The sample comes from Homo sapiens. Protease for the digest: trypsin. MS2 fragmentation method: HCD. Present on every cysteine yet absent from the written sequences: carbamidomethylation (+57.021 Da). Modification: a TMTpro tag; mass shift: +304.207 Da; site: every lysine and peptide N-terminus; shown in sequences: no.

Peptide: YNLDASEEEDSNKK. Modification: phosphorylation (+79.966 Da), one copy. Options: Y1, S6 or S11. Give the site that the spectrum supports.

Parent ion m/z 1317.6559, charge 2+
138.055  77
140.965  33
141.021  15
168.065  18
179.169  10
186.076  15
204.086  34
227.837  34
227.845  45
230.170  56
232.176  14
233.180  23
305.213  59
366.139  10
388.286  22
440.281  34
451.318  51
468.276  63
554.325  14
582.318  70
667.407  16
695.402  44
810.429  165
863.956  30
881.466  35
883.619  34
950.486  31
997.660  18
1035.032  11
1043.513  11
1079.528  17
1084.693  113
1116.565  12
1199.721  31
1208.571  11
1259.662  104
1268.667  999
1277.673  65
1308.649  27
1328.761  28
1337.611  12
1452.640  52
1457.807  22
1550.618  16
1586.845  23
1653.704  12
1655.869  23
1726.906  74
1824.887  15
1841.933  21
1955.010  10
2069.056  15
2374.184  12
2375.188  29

Site assignment: S6 (YNLDAS[+79.9663]EEEDSNKK). b1 at 468.276, b2 at 582.318 and b4 at 810.429 can be matched with the modification on S6, but not with it on Y1. S6, not S11, is consistent with y4 at 1084.693, y5 at 1199.721 and y6 at 1328.761.

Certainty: firm
Interpreted peaks: [(1268.667, "prec-H3PO4 2+"), (810.429, "b4"), (1084.693, "y4"), (1726.906, "y10-H3PO4"), (582.318, "b2"), (468.276, "b1"), (305.213, "cleaved tag"), (1452.640, "b10-H3PO4"), (451.318, "y1"), (695.402, "b3"), (881.466, "b5"), (883.619, "y2"), (440.281, "a1"), (950.486, "b6-H3PO4"), (1199.721, "y5"), (863.956, "y10-H3PO4 2+"), (1328.761, "y6"), (1308.649, "prec-H2O 2+"), (1586.845, "y8"), (1655.869, "y9-H3PO4"), (1457.807, "y7"), (1841.933, "y11-H3PO4"), (997.660, "y3"), (1079.528, "b7-H3PO4"), (667.407, "a3"), (1550.618, "b10"), (1824.887, "y10"), (2069.056, "y13-H3PO4"), (554.325, "a2"), (1337.611, "b9-H3PO4"), (1653.704, "b12-H3PO4"), (1208.571, "b8-H3PO4"), (1043.513, "b13-H3PO4 2+"), (1035.032, "y13-H3PO4 2+"), (1955.010, "y12-H3PO4")]